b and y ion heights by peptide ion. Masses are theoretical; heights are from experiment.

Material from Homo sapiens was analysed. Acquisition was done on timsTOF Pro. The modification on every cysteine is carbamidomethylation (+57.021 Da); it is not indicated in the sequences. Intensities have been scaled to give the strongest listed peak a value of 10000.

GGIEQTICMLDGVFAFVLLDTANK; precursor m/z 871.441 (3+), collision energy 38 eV
• [548.267 8459] "y5"
• [586.283 6249] "b6"
• [661.352 5962] "y6"
• [699.367 5289] "b7"
• [774.436 5767] "y7"
• [873.504 2115] "y8"
• [990.438 5962] "b9"
• [1020.572 5192] "y9"
• [1275.571 10000] "b12"

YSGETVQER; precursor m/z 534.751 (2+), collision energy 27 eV
• [432.220 7651] "y3"
• [531.289 6782] "y4"
• [538.214 10000] "b5"
• [632.336 9390] "y5"
• [761.379 4434] "y6"
• [818.400 5479] "y7"
• [905.432 1826] "y8"

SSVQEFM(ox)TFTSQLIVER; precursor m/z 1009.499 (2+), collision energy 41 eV
• [304.162 8706] "y2"
• [402.198 4014] "b4"
• [403.230 10000] "y3"
• [516.314 1837] "y4"
• [531.241 9253] "b5"
• [678.309 1632] "b6"
• [825.345 3743] "b7"
• [844.489 5918] "y7"
• [926.392 5508] "b8"
• [945.536 2993] "y8"
• [1092.605 5986] "y9"

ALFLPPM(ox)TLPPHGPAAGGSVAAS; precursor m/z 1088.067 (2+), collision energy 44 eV
• [332.197 5459] "b3"
• [445.281 10000] "b4"
• [639.386 2057] "b6"
• [981.475 4963] "y12"
• [1000.554 3831] "b9"
• [1078.528 3191] "y13"
• [1175.580 8652] "y14"

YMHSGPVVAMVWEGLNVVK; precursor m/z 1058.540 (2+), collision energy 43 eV
• [432.170 3933] "b3"
• [459.293 4265] "y4"
• [519.202 10000] "b4"
• [576.224 4265] "b5"
• [629.398 427] "y6"
• [673.276 4976] "b6"
• [758.441 2228] "y7"
• [772.345 3745] "b7"
• [871.413 2369] "b8"
• [942.450 4219] "b9"
• [944.520 3982] "y8"
• [1073.491 1659] "b10"
• [1172.559 3364] "b11"
• [1245.666 2085] "y11"
• [1358.638 1754] "b12"
• [1540.856 1516] "y14"

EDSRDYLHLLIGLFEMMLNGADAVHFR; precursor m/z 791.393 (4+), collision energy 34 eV
• [322.187 3511] "y2"
• [408.212 5913] "y7^2"
• [436.722 4519] "y8^2"
• [459.246 6299] "y3"
• [508.725 6489] "b8^2"
• [550.286 6396] "y10^2"
• [558.315 3462] "y4"
• [565.267 8315] "b9^2"
• [615.806 5146] "y11^2"
• [621.809 5913] "b10^2"
• [629.352 5723] "y5"
• [678.351 3220] "b11^2"
• [706.862 5962] "b12^2"
• [744.379 1202] "y6"
• [763.404 10000] "b13^2"
• [766.300 5190] "b6"
• [815.416 1587] "y7"
• [819.382 6489] "y14^2"
• [836.938 2452] "b14^2"
• [872.437 3364] "y8"
• [879.384 3557] "b7"
• [901.460 4375] "b15^2"
• [904.435 3894] "y16^2"
• [960.977 3989] "y17^2"
• [966.980 4712] "b16^2"
• [986.480 6152] "y9"
• [1016.443 2404] "b8"
• [1017.519 3655] "y18^2"
• [1032.500 5815] "b17^2"
• [1089.042 5435] "b18^2"
• [1099.564 481] "y10"
• [1129.527 2500] "b9"
• [1355.695 3557] "b11"

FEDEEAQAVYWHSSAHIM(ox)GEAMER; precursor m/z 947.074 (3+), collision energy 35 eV
• [277.118 9287] "b2"
• [318.145 10000] "y5^2"
• [392.145 9521] "b3"
• [521.188 4443] "b4"
• [545.244 8652] "y9^2"
• [650.230 2222] "b5"
• [667.795 6748] "y12^2"
• [721.268 5796] "b6"
• [839.339 9204] "y7"
• [840.352 1666] "b14^2"
• [910.896 7144] "y15^2"
• [920.363 793] "b8"
• [944.400 1746] "b16^2"
• [995.949 7700] "y17^2"
• [1059.978 6826] "y18^2"

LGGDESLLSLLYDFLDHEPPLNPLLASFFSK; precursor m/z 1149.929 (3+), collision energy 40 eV
• [472.204 7007] "b5"
• [528.282 3303] "y4"
• [559.236 2590] "b6"
• [615.314 3035] "y5"
• [672.320 2722] "b7"
• [686.351 2590] "y6"
• [785.404 1741] "b8"
• [872.436 3125] "b9"
• [985.520 580] "b10"
• [1175.591 4153] "y20^2"
• [1220.108 10000] "b22^2"
• [1332.191 2455] "y23^2"
• [1333.751 2098] "y12"
• [1388.733 4019] "y24^2"

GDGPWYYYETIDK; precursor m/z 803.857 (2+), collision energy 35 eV
• [262.140 6226] "y2"
• [375.224 472] "y3"
• [476.271 2546] "y4"
• [513.209 10000] "b5"
• [605.314 5898] "y5"
• [676.273 5049] "b6"
• [768.377 4292] "y6"
• [839.336 2452] "b7"
• [931.441 3538] "y7"
• [1002.399 3020] "b8"
• [1094.504 7075] "y8"
• [1131.442 991] "b9"
• [1280.583 1038] "y9"
• [1434.658 1085] "y11"

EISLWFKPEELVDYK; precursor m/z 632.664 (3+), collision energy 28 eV
• [243.134 773] "b2"
• [310.176 2188] "y2"
• [319.181 316] "y5^2"
• [330.166 493] "b3"
• [425.203 805] "y3"
• [443.250 356] "b4"
• [496.750 2007] "y8^2"
• [501.276 441] "b8^2"
• [524.271 1086] "y4"
• [560.798 2440] "y9^2"
• [565.798 565] "b9^2"
• [629.329 409] "b5"
• [630.319 220] "b10^2"
• [634.332 3333] "y10^2"
• [637.356 749] "y5"
• [686.861 465] "b11^2"
• [727.372 10000] "y11^2"
• [766.398 365] "y6"
• [776.398 309] "b6"
• [783.914 1550] "y12^2"
• [793.909 96] "b13^2"
• [827.430 5938] "y13^2"
• [875.440 264] "b14^2"
• [883.972 465] "y14^2"
• [895.441 497] "y7"
• [992.494 2444] "y8"
• [1120.589 901] "y9"
• [1130.588 288] "b9"
• [1259.631 365] "b10"
• [1267.657 184] "y10"

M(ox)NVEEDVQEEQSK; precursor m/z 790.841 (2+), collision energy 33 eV
• [262.086 4451] "b2"
• [361.154 10000] "b3"
• [490.197 6387] "b4"
• [491.246 5742] "y4"
• [619.239 2839] "b5"
• [620.289 8389] "y5"
• [734.266 6387] "b6"
• [748.347 2773] "y6"
• [833.335 3547] "b7"
• [847.416 4451] "y7"
• [961.393 2839] "b8"
• [962.443 3484] "y8"
• [1091.485 2839] "y9"
• [1219.478 2388] "b10"
• [1220.528 3677] "y10"

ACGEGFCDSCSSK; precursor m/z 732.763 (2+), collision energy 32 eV
• [232.075 8228] "b2"
• [481.208 10000] "y4"
• [568.240 7339] "y5"
• [622.229 2339] "b6"
• [843.297 4275] "y7"
• [1233.451 5405] "y11"

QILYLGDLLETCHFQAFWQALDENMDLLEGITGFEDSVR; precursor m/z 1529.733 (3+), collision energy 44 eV
• [476.246 6523] "y4"
• [512.259 3052] "y9^2"
• [631.381 6523] "b5"
• [809.379 5425] "y7"
• [898.430 8560] "y16^2"
• [910.427 3389] "y8"
• [916.514 10000] "b8"
• [1080.532 3645] "y10"
• [1158.641 763] "b10"